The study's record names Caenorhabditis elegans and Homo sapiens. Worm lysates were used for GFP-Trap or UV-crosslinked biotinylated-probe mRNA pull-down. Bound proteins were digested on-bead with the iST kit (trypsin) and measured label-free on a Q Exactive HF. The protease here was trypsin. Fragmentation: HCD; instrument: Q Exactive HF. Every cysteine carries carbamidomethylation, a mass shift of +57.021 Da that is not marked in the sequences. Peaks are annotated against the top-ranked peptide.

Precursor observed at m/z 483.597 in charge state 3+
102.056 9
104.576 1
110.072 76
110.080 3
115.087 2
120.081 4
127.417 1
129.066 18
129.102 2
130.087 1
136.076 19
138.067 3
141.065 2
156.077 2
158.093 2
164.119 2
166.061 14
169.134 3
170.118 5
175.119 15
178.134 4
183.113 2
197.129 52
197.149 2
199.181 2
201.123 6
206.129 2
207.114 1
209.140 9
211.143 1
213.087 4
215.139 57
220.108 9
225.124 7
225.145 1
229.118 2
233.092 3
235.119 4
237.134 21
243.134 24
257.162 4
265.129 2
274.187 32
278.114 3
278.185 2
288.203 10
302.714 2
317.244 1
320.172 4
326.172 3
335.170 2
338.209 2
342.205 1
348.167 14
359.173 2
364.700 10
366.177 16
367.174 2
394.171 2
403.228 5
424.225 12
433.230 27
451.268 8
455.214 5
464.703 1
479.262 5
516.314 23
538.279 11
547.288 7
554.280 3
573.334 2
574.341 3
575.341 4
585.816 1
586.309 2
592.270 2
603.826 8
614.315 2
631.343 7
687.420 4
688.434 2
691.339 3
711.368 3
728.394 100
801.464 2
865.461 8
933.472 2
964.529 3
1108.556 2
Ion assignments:
mz,ion
102.056,a1
110.072,imm(H)
158.093,y1-NH3
175.119,y1
201.123,int EV-CO
209.140,int VH-CO
213.087,int PD
215.139,a2
225.124,b2-H2O
229.118,int EV
235.119,int HP
237.134,int VH
243.134,b2
257.162,y2-NH3
274.187,y2
326.172,int PDI
338.209,b3-H2O
342.205,int LEV
348.167,int EVH-H2O
364.700,y6++
366.177,int EVH
403.228,y3
424.225,y7-H2O++
433.230,y7++
455.214,int PDIE
479.262,int LEVH
516.314,y4
538.279,y9-H2O++
547.288,y9++
554.280,int PDIEV
603.826,y10++
614.315,y5-NH3
631.343,y5
711.368,y6-NH3
728.394,y6
865.461,y7
933.472,b8
964.529,y8
Shortlist:
#1 EILEVHPDIEVR: 99%
Chemical formula: C64H105N17O21
Theoretical neutral mass: 1447.7671 Da
Matched intensity: 71%
Bond coverage: 10 of 11
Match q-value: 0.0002
Protein: Putative steroid dehydrogenase 1 (stdh-1, Q17703)
Location: 90-101
Measured neutral mass: 1447.769 Da